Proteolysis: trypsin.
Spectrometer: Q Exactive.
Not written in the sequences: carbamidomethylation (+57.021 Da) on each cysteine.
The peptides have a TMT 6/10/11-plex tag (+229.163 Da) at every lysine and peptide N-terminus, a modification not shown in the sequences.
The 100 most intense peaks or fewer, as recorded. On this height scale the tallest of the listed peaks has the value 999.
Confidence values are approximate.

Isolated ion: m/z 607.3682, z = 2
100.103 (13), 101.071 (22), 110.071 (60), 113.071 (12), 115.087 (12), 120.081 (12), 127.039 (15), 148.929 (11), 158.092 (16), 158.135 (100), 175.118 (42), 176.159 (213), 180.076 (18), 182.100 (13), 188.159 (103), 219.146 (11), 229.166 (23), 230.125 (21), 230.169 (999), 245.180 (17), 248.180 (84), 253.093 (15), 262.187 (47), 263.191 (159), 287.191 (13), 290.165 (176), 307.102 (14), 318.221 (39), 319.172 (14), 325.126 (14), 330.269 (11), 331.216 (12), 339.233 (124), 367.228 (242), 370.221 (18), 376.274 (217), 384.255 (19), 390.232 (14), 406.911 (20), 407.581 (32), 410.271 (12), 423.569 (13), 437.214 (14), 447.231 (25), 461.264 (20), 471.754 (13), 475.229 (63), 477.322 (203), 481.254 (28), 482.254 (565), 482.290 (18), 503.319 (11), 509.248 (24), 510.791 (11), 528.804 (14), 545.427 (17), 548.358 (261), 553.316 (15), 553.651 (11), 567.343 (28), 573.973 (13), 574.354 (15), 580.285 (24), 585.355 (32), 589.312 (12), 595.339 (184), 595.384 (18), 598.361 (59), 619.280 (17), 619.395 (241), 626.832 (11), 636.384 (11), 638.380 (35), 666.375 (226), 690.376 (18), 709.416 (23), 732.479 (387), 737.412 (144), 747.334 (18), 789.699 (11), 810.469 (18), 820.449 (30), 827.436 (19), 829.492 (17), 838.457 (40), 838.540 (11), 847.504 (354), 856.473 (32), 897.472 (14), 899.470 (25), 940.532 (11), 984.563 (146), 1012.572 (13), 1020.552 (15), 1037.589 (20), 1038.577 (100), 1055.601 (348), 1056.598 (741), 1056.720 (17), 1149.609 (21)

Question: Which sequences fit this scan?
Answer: HDLAATK (99%)

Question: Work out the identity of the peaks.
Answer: 110.071 imm(H), 230.169 cleaved tag, 339.233 a1, 367.228 b1, 376.274 y1, 477.322 y2, 482.254 b2, 548.358 y3, 567.343 a3, 595.339 b3, 598.361 precursor-H2O++, 619.395 y4, 638.380 a4, 666.375 b4, 709.416 a5, 732.479 y5, 737.412 b5, 810.469 a6, 820.449 b6-H2O, 829.492 y6-H2O, 838.457 b6, 847.504 y6

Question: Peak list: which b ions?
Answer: b1, b2, b3, b4, b5 and b6.